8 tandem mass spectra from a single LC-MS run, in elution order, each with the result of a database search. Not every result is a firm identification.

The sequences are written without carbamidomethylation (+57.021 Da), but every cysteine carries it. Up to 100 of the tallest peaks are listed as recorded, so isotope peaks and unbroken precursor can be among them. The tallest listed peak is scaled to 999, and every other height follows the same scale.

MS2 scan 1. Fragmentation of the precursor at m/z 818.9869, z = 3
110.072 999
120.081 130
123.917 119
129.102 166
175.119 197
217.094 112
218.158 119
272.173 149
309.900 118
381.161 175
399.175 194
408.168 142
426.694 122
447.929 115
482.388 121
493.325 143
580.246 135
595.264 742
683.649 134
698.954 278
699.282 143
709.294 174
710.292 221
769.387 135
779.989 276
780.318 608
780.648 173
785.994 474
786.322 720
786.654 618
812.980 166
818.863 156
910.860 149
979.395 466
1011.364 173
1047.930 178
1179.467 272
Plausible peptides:
1) FNHHCKDHTVS[Phospho]GDEDYCPR isolated at M+1 [leaning, 65%]
2) FNHHCKDHT[Phospho]VSGDEDYCPR isolated at M+1 [doubtful, 30%]
The peaks do not settle the modification site.
Precursor neutral mass: 2453.939 Da (M+1 peak)
Fragment annotation (first sequence):
| m/z | ion |
|---|---|
| 110.072 | immonium H |
| 595.264 | y4+ |
| 786.322 | p-H3PO4+++ 13C |
| 786.654 | p-H3PO4+++ 13C2 |
| 785.994 | p-H3PO4+++ |
| 979.395 | y16-H3PO4++ |
| 1179.467 | y10-H3PO4+ |
| 710.292 | y5+ |
| 175.119 | y1+ |
| 399.175 | b3+ |
| 1047.930 | y17-H3PO4++ |
| 381.161 | b3-H2O+ |
| 709.294 | y12-H3PO4++ |
| 812.980 | p-NH3+++ |
| 272.173 | y2+ |
| 910.860 | y15-H3PO4++ |
| 580.246 | b9-H2O++ |
| 120.081 | immonium F |

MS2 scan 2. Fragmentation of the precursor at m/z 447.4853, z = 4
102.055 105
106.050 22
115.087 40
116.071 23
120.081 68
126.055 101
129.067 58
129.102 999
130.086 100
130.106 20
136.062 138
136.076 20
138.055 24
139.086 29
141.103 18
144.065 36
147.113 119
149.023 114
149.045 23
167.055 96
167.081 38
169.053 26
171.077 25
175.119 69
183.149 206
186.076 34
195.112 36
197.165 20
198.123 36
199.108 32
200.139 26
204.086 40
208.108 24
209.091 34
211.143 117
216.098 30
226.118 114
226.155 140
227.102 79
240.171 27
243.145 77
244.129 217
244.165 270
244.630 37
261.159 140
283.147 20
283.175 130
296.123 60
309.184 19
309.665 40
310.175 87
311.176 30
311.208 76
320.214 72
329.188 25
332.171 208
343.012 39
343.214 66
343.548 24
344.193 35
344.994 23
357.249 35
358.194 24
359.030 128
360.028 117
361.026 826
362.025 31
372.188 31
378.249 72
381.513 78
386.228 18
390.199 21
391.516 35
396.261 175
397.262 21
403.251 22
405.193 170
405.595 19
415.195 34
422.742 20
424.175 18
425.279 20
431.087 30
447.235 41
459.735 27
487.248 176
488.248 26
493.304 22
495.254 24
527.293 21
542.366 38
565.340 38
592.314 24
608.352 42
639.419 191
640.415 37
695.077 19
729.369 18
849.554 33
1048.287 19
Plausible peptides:
1) KKPDS[Phospho]PPKVLEPENK isolated at M+1 [confident, 99%]
Precursor neutral mass: 1785.912 Da (M+1 peak)
Fragment annotation:
| m/z | ion |
|---|---|
| 129.102 | b2++ |
| 244.129 | y4++ |
| 487.248 | y4+ |
| 261.159 | y2+ |
| 147.113 | y1+ |
| 102.055 | immonium E |
| 130.086 | y1-NH3+ |
| 243.145 | y2-H2O+ |
| 447.235 | p++++ |
| 244.630 | y4++ 13C |
| 372.188 | y3-H2O+ |
| 240.171 | b2-NH3+ |
| 488.248 | y4+ 13C |
| 527.293 | y9++ |
| 390.199 | y3+ |
| 422.742 | p-H3PO4++++ |
| 729.369 | y6+ |

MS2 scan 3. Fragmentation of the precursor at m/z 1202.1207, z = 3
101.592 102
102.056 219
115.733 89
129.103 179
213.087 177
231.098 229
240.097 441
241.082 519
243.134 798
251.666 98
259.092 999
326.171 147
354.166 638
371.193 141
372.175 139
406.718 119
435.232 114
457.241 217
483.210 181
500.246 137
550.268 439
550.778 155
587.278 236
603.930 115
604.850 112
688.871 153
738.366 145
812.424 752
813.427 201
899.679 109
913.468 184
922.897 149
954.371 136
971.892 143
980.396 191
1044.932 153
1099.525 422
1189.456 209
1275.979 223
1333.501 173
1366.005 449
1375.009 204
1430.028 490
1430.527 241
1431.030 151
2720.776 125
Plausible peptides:
1) EELEQQT[Phospho]DGDCEEDEEEENDGETPKSSHEK isolated at M+2 [fairly confident, 85%]
2) none of these [doubtful, 15%]
Precursor neutral mass: 3603.340 Da (M+2 peak)
Fragment annotation:
| m/z | ion |
|---|---|
| 259.092 | b2+ |
| 243.134 | internal EL |
| 812.424 | y7+ |
| 354.166 | b3-H2O+ |
| 241.082 | b2-H2O+ |
| 550.268 | y10++ |
| 1099.525 | y10+ |
| 587.278 | y5+ |
| 231.098 | a2+ |
| 102.056 | a1+ |
| 457.241 | y8++ |
| 1189.456 | y20++ |
| 813.427 | y7+ 13C |
| 980.396 | y17++ |
| 913.468 | y8+ |
| 483.210 | b4-H2O+ |
| 129.103 | y1-H2O+ |
| 1044.932 | y18++ |
| 922.897 | y16++ |
| 971.892 | y17-NH3++ |
| 371.193 | internal LEQ |
| 372.175 | b3+ |
| 500.246 | y4+ |
| 406.718 | y7++ |

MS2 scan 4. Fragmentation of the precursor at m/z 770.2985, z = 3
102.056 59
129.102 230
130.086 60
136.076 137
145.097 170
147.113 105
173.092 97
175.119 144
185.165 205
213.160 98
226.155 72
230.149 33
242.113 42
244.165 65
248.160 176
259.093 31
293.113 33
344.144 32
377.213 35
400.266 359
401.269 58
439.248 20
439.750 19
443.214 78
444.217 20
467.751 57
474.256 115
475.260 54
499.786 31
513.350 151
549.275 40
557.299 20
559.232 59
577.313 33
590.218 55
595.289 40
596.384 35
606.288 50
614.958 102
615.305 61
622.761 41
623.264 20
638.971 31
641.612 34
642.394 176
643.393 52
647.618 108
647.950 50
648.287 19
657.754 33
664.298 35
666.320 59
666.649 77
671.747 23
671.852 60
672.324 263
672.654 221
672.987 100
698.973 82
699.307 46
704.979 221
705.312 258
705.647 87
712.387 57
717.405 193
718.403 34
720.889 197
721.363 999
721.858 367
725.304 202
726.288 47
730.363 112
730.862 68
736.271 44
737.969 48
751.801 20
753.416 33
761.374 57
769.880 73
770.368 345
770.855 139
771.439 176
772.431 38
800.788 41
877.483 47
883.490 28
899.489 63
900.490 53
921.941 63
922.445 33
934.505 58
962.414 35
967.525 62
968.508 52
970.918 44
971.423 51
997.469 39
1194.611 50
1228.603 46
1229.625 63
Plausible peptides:
1) TAS[Phospho]ETRS[Phospho]EGS[Phospho]EYEEIPKR [leaning, 65%]
2) TAS[Phospho]ET[Phospho]RSEGS[Phospho]EYEEIPKR [doubtful, 15%]
3) TASET[Phospho]RS[Phospho]EGS[Phospho]EYEEIPKR [doubtful, 10%]
4) TAS[Phospho]ET[Phospho]RS[Phospho]EGSEYEEIPKR [doubtful, 5%]
The peaks do not settle the modification site.
Precursor neutral mass: 2307.874 Da
Fragment annotation (first sequence):
| m/z | ion |
|---|---|
| 400.266 | y3+ |
| 642.394 | y5+ |
| 145.097 | a2+ |
| 513.350 | y4+ |
| 175.119 | y1+ |
| 136.076 | immonium Y |
| 173.092 | b2+ |
| 102.056 | immonium E |
| 934.505 | y7+ |
| 401.269 | y3+ 13C |
| 467.751 | y7++ |
| 643.393 | y5+ 13C |
| 726.288 | b6+ |
| 242.113 | b3-H3PO4+ |
| 595.289 | y10-H3PO4++ |
| 377.213 | y6-H2O++ |
| 753.416 | y6-H2O+ |

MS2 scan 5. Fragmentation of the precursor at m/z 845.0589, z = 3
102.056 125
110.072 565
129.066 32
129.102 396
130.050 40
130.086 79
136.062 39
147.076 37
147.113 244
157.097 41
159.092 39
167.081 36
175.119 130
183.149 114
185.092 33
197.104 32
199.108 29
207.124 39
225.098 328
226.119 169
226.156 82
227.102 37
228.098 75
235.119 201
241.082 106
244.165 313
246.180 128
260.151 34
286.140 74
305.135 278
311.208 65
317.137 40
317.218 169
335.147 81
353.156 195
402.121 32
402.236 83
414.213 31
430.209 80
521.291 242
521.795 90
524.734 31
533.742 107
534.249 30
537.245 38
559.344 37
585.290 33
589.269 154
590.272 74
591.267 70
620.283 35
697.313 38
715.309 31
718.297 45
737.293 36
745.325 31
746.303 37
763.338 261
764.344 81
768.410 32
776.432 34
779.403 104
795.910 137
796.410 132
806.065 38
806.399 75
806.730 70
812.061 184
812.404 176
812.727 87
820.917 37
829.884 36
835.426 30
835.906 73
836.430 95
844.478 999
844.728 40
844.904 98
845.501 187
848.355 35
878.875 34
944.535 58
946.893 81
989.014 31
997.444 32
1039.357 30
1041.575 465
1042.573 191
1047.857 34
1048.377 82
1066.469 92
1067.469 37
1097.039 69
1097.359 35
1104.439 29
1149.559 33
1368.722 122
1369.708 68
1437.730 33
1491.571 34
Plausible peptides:
1) HSQPSPEPHS[Phospho]PTEPPAWGSSIVK isolated at M+1 [confident, 98%]
Precursor neutral mass: 2532.155 Da (M+1 peak)
Fragment annotation:
| m/z | ion |
|---|---|
| 110.072 | immonium H |
| 1041.575 | y10+ |
| 129.102 | y1-H2O+ |
| 225.098 | b2+ |
| 763.338 | b7+ |
| 147.113 | y1+ |
| 521.291 | y10++ |
| 235.119 | internal PH |
| 353.156 | b3+ |
| 1042.573 | y10+ 13C |
| 812.061 | p-H3PO4+++ |
| 226.119 | internal QP |
| 246.180 | y2+ |
| 102.056 | immonium E |
| 1368.722 | y13+ |
| 533.742 | b10-H3PO4++ |
| 836.430 | y16-H3PO4++ |
| 1066.469 | b10-H3PO4+ |
| 521.795 | y10++ 13C |
| 764.344 | b7+ 13C |
| 335.147 | b3-H2O+ |
| 130.086 | y1-NH3+ |
| 944.535 | y9+ |
| 157.097 | internal PS-CO |
| 844.728 | p+++ |
| 207.124 | internal PH-CO |
| 159.092 | immonium W |
| 697.313 | b13-H3PO4++ |
| 537.245 | b5+ |
| 746.303 | b13++ |
| 227.102 | internal PE |
| 1067.469 | b10-H3PO4+ 13C |
| 829.884 | b16-H3PO4++ |
| 737.293 | b13-H2O++ |
| 167.081 | internal PS-H2O |
| 776.432 | y7+ |
| 1491.571 | b13+ |
| 878.875 | b16++ |
| 185.092 | internal PS |
| 1437.730 | y14-H3PO4+ |
| 997.444 | b9+ |
| 197.104 | a2+ |
| 745.325 | b7-H2O+ |
| 534.249 | b10-H3PO4++ 13C |
| 199.108 | internal PT |

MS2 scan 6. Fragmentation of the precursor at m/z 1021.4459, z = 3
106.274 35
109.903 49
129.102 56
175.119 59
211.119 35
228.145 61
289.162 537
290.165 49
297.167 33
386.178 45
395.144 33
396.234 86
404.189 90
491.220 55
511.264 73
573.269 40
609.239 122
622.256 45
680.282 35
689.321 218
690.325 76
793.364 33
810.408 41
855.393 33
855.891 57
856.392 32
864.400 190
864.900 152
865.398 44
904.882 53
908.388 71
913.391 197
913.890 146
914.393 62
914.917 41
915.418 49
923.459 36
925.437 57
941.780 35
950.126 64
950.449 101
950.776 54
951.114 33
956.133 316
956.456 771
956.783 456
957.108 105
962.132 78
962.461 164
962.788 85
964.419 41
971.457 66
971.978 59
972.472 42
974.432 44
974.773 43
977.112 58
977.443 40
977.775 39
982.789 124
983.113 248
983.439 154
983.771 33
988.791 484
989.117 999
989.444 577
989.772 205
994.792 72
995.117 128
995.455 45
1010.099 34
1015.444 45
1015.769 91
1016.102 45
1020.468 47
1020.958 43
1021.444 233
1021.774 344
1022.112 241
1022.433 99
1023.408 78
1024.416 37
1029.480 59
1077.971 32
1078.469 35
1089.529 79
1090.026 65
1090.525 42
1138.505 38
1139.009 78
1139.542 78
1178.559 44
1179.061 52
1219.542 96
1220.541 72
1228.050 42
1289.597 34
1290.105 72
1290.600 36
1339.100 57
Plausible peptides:
1) ARS[Phospho]VDALDDLTPPSTAESGSRS[Phospho]PTSN[Deamidated]GGR [fairly confident, 90%]
Precursor neutral mass: 3061.316 Da
Fragment annotation:
| m/z | ion |
|---|---|
| 989.117 | p-H3PO4+++ 13C |
| 989.444 | p-H3PO4+++ 13C2 |
| 289.162 | y3+ |
| 988.791 | p-H3PO4+++ |
| 1021.774 | p+++ 13C |
| 1022.112 | p+++ 13C2 |
| 1021.444 | p+++ |
| 689.321 | y7+ |
| 989.772 | p-H3PO4+++ 13C3 |
| 913.391 | y18++ |
| 864.400 | y18-H3PO4++ |
| 864.900 | y18-H3PO4++ 13C |
| 913.890 | y18++ 13C |
| 609.239 | b5+ |
| 1219.542 | b11-H2O+ |
| 404.189 | y4+ |
| 396.234 | b4-H3PO4+ |
| 1023.408 | b9+ |
| 1139.009 | b22-H3PO4++ 13C |
| 690.325 | y7+ 13C |
| 511.264 | b5-H3PO4+ |
| 1220.541 | b11-H2O+ 13C |
| 908.388 | b8+ |
| 971.457 | y20-H3PO4++ |
| 914.393 | y18++ 13C2 |
| 228.145 | b2+ |
| 175.119 | y1+ |
| 925.437 | b9-H3PO4+ |
| 491.220 | y5+ |
| 904.882 | y18-NH3++ |
| 1179.061 | y24-H3PO4++ 13C |
| 915.418 | y19-H3PO4++ 13C |
| 290.165 | y3+ 13C |
| 386.178 | y4-H2O+ |
| 622.256 | y12++ |
| 1015.444 | p-H2O+++ |
| 865.398 | y18-H3PO4++ 13C2 |
| 1178.559 | y24-H3PO4++ |
| 810.408 | b8-H3PO4+ |
| 914.917 | y19-H3PO4++ |
| 573.269 | y12-H3PO4++ |
| 1138.505 | b22-H3PO4++ |
| 1024.416 | b9+ 13C |
| 680.282 | b6+ |
| 1078.469 | y21++ 13C |
| 211.119 | b2-NH3+ |
| 297.167 | b3-H3PO4+ |
| 395.144 | b3+ |
| 793.364 | b7+ |
| 1077.971 | y21++ |

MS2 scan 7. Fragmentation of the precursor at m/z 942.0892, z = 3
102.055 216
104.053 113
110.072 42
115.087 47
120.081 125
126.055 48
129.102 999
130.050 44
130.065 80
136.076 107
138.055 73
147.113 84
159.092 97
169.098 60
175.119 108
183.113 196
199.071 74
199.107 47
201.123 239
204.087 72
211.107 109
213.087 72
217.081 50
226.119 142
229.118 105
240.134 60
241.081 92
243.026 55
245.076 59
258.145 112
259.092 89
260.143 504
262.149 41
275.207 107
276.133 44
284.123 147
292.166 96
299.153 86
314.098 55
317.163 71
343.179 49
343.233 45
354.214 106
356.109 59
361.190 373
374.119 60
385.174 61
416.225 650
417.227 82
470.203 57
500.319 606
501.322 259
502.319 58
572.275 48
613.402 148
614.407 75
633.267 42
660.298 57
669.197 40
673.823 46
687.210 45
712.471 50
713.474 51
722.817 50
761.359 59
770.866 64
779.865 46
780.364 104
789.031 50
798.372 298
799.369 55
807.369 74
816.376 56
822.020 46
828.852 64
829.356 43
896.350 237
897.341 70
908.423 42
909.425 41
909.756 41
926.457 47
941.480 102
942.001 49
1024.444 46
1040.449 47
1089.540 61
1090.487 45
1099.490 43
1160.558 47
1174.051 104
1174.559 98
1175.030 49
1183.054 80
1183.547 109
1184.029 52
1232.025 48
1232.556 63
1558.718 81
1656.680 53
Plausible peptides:
1) MKTPADTGFAFPDWAYKPESS[Phospho]PGSR isolated at M+1 [fairly confident, 85%]
2) MKTPADTGFAFPDWAYKPES[Phospho]SPGSR isolated at M+1 [doubtful, 10%]
The peaks do not settle the modification site.
Precursor neutral mass: 2823.246 Da (M+1 peak)
Fragment annotation (first sequence):
| m/z | ion |
|---|---|
| 416.225 | y4+ |
| 260.143 | b2+ |
| 361.190 | b3+ |
| 798.372 | y8-H3PO4+ |
| 896.350 | y8+ |
| 102.055 | immonium E |
| 284.123 | internal PAD |
| 120.081 | immonium F |
| 104.053 | immonium M |
| 1183.547 | y22-H3PO4++ 13C |
| 175.119 | y1+ |
| 136.076 | immonium Y |
| 780.364 | y14-H3PO4++ 13C |
| 159.092 | immonium W |
| 417.227 | y4+ 13C |
| 1558.718 | y14-H3PO4+ |
| 1183.054 | y22-H3PO4++ |
| 828.852 | y14++ |
| 1232.556 | b23-H3PO4++ |
| 385.174 | internal TPAD |
| 1089.540 | y10-H3PO4+ |
| 761.359 | internal PDWAYK |
| 470.203 | internal PDWA |
| 799.369 | y8-H3PO4+ 13C |
| 722.817 | y12++ |
| 343.179 | b3-H2O+ |
| 1232.025 | y22++ |
| 572.275 | y6-H3PO4+ |
| 1160.558 | y11-H3PO4+ |
| 779.865 | y14-H3PO4++ |
| 1024.444 | y9+ |
| 673.823 | y12-H3PO4++ |
| 1090.487 | y19++ |
| 276.133 | internal GFA |
| 829.356 | y14++ 13C |
| 633.267 | internal PDWAY |
| 262.149 | y2+ |

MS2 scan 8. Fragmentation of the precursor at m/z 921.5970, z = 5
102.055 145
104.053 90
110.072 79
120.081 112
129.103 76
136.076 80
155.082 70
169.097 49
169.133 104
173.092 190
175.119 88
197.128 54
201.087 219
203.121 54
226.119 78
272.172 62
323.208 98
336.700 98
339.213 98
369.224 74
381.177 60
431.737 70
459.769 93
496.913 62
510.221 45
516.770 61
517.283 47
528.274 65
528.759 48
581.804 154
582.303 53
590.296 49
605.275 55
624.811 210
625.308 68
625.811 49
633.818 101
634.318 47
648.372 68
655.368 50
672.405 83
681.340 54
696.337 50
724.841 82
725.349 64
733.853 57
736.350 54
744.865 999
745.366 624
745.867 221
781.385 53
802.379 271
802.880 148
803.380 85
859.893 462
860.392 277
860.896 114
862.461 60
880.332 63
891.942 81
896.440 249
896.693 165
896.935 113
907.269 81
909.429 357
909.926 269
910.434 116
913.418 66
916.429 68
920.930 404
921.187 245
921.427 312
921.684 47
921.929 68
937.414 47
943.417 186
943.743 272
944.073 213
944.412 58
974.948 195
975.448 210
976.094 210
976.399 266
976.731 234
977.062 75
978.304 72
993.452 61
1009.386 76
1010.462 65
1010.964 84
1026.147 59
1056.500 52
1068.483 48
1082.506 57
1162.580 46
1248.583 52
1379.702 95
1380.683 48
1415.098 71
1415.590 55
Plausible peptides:
1) AEPPKPEVVDS[Phospho]TESIPVS[Phospho]DEDSDAMVDDPNDEDFVPFRPR isolated at M+1 [doubtful, 25%]
2) AEPPKPEVVDS[Phospho]TESIPVSDEDS[Phospho]DAMVDDPNDEDFVPFRPR isolated at M+1 [doubtful, 20%]
3) AEPPKPEVVDST[Phospho]ESIPVS[Phospho]DEDSDAMVDDPNDEDFVPFRPR isolated at M+1 [doubtful, 5%]
4) AEPPKPEVVDSTES[Phospho]IPVS[Phospho]DEDSDAMVDDPNDEDFVPFRPR isolated at M+1 [doubtful, 5%]
5) none of these [tentative, 45%]
The peaks do not settle the modification site.
Precursor neutral mass: 4602.949 Da (M+1 peak)
Fragment annotation (first sequence):
| m/z | ion |
|---|---|
| 744.865 | y12++ |
| 745.366 | y12++ 13C |
| 859.893 | y14++ |
| 909.429 | y15++ |
| 860.392 | y14++ 13C |
| 802.379 | y13++ |
| 909.926 | y15++ 13C |
| 745.867 | y12++ 13C2 |
| 201.087 | b2+ |
| 975.448 | y16++ 13C |
| 974.948 | y16++ |
| 173.092 | a2+ |
| 581.804 | y9++ |
| 802.880 | y13++ 13C |
| 102.055 | immonium E |
| 910.434 | y15++ 13C2 |
| 860.896 | y14++ 13C2 |
| 120.081 | immonium F |
| 169.133 | internal PV-CO |
| 336.700 | y5++ |
| 323.208 | internal PPK |
| 459.769 | y7++ |
| 104.053 | immonium M |
| 175.119 | y1+ |
| 803.380 | y13++ 13C2 |
| 1010.964 | y17++ 13C |
| 648.372 | internal PPKPEV |
| 1010.462 | y17++ |
| 496.913 | y12+++ |
| 272.172 | y2+ |
| 197.128 | internal PV |
| 736.350 | y12-NH3++ |
| 681.340 | b13-H3PO4++ |
| 582.303 | y9++ 13C |
| 781.385 | b15-H3PO4++ |
| 696.337 | y11++ |
| 655.368 | y5-NH3+ |
| 517.283 | y8++ |

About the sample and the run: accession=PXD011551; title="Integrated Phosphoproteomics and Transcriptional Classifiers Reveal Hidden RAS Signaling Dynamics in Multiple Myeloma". Sample source (organism): Homo sapiens. The protease used was trypsin. The measurements used Q Exactive Plus as the mass spectrometer and HCD for fragmentation.